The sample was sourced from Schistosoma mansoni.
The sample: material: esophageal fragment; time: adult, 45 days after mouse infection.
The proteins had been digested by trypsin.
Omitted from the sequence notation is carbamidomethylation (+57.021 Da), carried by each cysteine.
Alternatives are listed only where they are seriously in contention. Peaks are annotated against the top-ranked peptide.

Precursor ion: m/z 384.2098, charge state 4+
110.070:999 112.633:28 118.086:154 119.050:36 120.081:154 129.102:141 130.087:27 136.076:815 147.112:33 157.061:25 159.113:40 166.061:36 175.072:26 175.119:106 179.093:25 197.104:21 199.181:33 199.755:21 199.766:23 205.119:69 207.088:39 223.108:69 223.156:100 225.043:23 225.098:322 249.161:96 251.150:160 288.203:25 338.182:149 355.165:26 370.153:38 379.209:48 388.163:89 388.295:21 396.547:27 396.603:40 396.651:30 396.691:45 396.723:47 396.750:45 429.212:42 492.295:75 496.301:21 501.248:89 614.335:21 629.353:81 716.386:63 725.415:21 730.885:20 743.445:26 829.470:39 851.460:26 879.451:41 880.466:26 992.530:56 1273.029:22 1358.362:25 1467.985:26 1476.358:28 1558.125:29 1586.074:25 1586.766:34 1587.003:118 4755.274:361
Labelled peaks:
Imm-H	110.07
y1	118.09
Imm-Y	136.08
internal SS-H2O	157.06
internal SS	175.07
internal SH-CO	197.10
y2	205.12
internal SH-H2O	207.09
internal HI-CO	223.16
internal SH	225.10
a2	249.16
internal HI	251.15
internal SHI	338.18
internal YSH-H2O	370.15
internal IQH	379.21
internal YSH	388.16
y4	429.21
internal HIIQ	492.30
b4	501.25
b5	614.34
b8	992.53
Putative peptide: LYSHIIQHIHSSV
Match probability: 0.99
Modified residues: none | Elemental formula: C70H108N20O19 | Intensity explained: 62% | Cleavages seen: 6 of 12 | Organism: Schistosoma mansoni